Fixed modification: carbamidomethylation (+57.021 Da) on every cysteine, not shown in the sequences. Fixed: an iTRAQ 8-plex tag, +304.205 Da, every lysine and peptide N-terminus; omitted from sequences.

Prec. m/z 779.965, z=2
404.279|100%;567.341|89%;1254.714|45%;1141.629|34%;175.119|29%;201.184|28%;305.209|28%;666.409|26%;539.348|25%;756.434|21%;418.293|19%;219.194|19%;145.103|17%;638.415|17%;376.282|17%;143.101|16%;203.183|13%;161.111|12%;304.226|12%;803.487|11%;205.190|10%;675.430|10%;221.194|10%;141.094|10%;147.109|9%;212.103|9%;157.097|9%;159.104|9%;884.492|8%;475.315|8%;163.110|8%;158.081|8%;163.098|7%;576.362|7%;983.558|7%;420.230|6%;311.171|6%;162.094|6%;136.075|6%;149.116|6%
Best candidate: LGTVQPNVSAIR (almost certain, 99%)
Theoretical neutral mass: 1557.9145 Da
Share of listed intensity explained: 25%
Bond coverage: 6 of 11
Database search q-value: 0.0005
Taxon: Phaeodactylum tricornutum
Precursor neutral mass: 1557.915 Da
Residues whose order the peaks leave open: P6-I11
Ion assignments: 175.119 (y1) | 305.209 (tag ion) | 311.171 (int(PNV)) | 418.293 (b1) | 475.315 (b2) | 576.362 (b3) | 675.430 (b4) | 756.434 (y7) | 803.487 (b5) | 884.492 (y8) | 983.558 (y9) | 1141.629 (y11)

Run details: In terms of species, the sample is from Phaeodactylum tricornutum. Conditions of this sample: material: cells. Protein digestion was performed with trypsin. The mass spectrometer was LTQ Orbitrap Velos.